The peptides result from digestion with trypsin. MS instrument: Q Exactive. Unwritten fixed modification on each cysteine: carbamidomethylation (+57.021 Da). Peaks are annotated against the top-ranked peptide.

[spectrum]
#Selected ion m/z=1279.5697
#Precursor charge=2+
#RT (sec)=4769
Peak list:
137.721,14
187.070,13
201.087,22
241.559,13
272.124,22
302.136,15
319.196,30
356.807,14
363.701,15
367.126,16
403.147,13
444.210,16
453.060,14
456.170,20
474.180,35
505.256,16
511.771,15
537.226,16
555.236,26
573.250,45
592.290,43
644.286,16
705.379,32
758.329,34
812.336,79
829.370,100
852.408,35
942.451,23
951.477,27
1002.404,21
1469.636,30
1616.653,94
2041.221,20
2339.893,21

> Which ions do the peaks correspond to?
319.196 y3, 505.256 y5, 592.290 y6, 705.379 y7, 852.408 y8, 951.477 y9, 1469.636 y14, 201.087 b2, 272.124 b3, 474.180 b5, 573.250 b6, 644.286 b7, 758.329 b8, 829.370 b9, 942.451 b10, 456.170 b5-H2O, 555.236 b6-H2O, 812.336 b9-NH3, 187.070 int(DA), 302.136 int(SDV), 403.147 int(EASD)

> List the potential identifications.
AEASDVANAIFDGCDAVM(ox)LSGETAK - confident

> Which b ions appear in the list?
b2, b3, b5, b6, b7, b8, b9 and b10.